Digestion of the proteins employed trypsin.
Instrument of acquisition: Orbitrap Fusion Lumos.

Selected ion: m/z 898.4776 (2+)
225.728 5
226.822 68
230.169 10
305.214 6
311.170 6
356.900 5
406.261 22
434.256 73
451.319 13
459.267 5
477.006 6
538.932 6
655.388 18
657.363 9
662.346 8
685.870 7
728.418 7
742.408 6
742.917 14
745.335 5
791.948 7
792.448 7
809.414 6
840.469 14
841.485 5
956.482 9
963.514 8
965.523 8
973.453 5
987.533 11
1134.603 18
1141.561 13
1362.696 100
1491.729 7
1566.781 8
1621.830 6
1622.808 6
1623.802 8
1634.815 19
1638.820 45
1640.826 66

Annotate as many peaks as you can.
305.214,intact tag
311.170,internal-PVN
406.261,a_1
434.256,b_1
459.267,y_4
655.388,y_6
662.346,b_3
809.414,b_4
840.469,y_8
956.482,b_5
987.533,y_9
1134.603,y_10
1141.561,b_7
1362.696,y_12
1621.830,b_12

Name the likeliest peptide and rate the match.
[+304.2071]-EPMFFGQPVNVAR
Match confidence: near certain

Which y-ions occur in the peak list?
y4, y6, y8, y9, y10 and y12.